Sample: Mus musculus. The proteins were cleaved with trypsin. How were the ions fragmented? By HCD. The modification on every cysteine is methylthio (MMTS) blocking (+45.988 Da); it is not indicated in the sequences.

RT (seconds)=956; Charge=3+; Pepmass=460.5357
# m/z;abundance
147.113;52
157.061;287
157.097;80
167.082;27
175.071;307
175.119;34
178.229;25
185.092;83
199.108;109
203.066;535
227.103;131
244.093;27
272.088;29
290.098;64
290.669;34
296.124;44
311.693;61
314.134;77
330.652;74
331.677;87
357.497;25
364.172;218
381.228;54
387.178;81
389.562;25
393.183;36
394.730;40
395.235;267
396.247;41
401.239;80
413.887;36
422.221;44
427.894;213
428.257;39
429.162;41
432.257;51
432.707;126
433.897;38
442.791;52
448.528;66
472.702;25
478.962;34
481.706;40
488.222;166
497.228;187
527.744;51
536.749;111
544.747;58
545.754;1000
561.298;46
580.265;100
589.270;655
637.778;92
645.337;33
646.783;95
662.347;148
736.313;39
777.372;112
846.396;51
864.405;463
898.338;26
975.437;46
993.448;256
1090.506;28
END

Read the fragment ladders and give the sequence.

A neutral mass of 1378.585 Da follows from the precursor at m/z 460.5357 with charge 3+.

We read the y series from the C-terminus, starting from water plus a proton (19.018):
y1 147.113: +128.095 = K
y3 432.257: +285.144 = possibly E + R, or V + W (order not shown)
y4 561.298: +129.041 = E
y5 662.347: +101.049 = T
y6 777.372: +115.025 = D
y7 864.405: +87.033 = S
y8 993.448: +129.043 = E
y9 1090.506: +97.058 = P
From the end of the y ladder to the whole peptide (MH+): 289.09 = a gap, left open

Series: b; read from: N-terminus; start: a proton (1.007):
b2 203.066: +202.059 = possibly A + M, or D + S (order not shown)
b3 290.098: +87.032 = S

Together the steps give [202.059 Da]SPESDTE[285.144 Da]K, with each open stretch written as its mass.

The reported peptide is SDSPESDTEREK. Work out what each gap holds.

The gap of 202.059 is SD, calculated 202.059.
The gap of 285.144 is RE, calculated 285.144.
Total: 1378.585 Da calculated, 1378.585 Da from the precursor.

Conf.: 0.99
Fragment matches:
y1: 147.11
int. SP-CO: 157.10
int. SP-H2O: 167.08
a2: 175.07
int. SP: 185.09
int. PE-CO: 199.11
b2: 203.07
int. PE: 227.10
b3-H2O: 272.09
b3: 290.10
int. SPE-H2O: 296.12
int. SPE: 314.13
y5 2+: 331.68
y9 3+: 364.17
y10 3+: 393.18
int. DSPE: 429.16
y3: 432.26
y7 2+: 432.71
y8-H2O 2+: 488.22
y8 2+: 497.23
y9-H2O 2+: 536.75
y9 2+: 545.75
y4: 561.30
y10-H2O 2+: 580.27
y10 2+: 589.27
y11-H2O 2+: 637.78
y11 2+: 646.78
y5: 662.35
y6: 777.37
y7-H2O: 846.40
y7: 864.41
y8-H2O: 975.44
y8: 993.45
y9: 1090.51